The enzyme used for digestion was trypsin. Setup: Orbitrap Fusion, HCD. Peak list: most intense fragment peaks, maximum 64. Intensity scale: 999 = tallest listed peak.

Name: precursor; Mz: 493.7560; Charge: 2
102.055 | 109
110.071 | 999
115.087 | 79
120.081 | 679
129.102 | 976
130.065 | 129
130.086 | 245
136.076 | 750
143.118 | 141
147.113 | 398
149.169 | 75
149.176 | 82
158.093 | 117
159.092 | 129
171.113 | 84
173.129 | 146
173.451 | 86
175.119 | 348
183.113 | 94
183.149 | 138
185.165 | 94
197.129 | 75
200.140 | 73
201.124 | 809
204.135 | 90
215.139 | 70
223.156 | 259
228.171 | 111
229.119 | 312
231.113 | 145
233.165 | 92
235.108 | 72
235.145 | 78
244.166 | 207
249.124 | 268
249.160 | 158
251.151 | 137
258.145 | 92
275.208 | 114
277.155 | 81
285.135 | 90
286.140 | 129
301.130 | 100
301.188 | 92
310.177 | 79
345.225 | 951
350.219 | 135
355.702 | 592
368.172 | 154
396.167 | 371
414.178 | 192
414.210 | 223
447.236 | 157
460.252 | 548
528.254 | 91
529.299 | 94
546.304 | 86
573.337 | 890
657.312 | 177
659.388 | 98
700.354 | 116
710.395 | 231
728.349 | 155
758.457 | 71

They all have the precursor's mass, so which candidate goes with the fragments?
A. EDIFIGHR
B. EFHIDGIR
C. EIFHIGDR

B, sequence EFHIDGIR.

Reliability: 98%
Annotation:
  102.055 a1
  110.071 immonium H
  120.081 immonium F
  143.118 internal GI-CO
  158.093 y1-NH3
  171.113 internal GI
  175.119 y1
  201.124 internal ID-CO
  223.156 internal HI-CO
  229.119 internal ID
  249.124 a2
  251.151 internal HI
  285.135 internal FH
  286.140 internal IDG
  345.225 y3
  355.702 y6(2+)
  396.167 b3-H2O
  414.178 b3
  460.252 y4
  573.337 y5
  710.395 y6